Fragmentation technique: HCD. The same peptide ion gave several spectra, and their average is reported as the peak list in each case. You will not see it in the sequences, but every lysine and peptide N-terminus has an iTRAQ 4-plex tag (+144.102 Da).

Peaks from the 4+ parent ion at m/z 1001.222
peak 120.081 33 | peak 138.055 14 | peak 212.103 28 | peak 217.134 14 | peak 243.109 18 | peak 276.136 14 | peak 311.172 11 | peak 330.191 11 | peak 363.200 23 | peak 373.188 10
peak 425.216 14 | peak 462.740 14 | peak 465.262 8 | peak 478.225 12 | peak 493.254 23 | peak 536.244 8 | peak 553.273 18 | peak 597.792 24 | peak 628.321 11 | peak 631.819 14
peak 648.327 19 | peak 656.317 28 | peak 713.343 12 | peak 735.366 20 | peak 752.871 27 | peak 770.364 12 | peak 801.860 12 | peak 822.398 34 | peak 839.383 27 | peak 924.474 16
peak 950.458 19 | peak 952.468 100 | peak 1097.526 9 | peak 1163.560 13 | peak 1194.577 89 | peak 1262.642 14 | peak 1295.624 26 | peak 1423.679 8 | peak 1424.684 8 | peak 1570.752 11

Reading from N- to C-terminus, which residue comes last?
R (arginine).

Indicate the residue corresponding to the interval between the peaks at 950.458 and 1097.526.
A residue mass of 147.068, that of phenylalanine (F), matches the observed gap of 147.068.

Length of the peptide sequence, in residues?
It has 36 residues.

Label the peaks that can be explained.
y3 363.200, y4 478.225, y6 648.327, y7 735.366, y8 822.398, y9 950.458, y10 1097.526, y11 1194.577, y11++ 597.792, y12 1295.624, y13 1423.679, y14 1570.752, b2 330.191, b3 493.254, b4 656.317, b5 713.343, b6 770.364, b7-H3PO4 839.383, b8-H3PO4 952.468, b10-H3PO4 1163.560, b11-H3PO4 1262.642, a3 465.262, a4 628.321, internal PN 212.103, internal NQ 243.109, internal FQ 276.136, internal PNV 311.172, internal PFQ 373.188, internal PNVN 425.216, internal PNVNQ 553.273, imm F 120.081, y13 iso1 1424.684

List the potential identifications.
GQYYGGS[Phospho]LPNVNQIGSSSVDLAFQTPFQSSGLDTSR, 0.99

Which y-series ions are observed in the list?
y3, y4, y6, y7, y8, y9, y10, y11, y12, y13 and y14.

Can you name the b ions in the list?
b2, b3, b4, b5 and b6.

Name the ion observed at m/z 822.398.
The ion at m/z 822.398 is y8, corresponding to the last 8 residues (SSGLDTSR), charge 1+.

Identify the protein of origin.
CREB-regulated transcription coactivator 1 (Crtc1, Q68ED7), residues 58 to 93.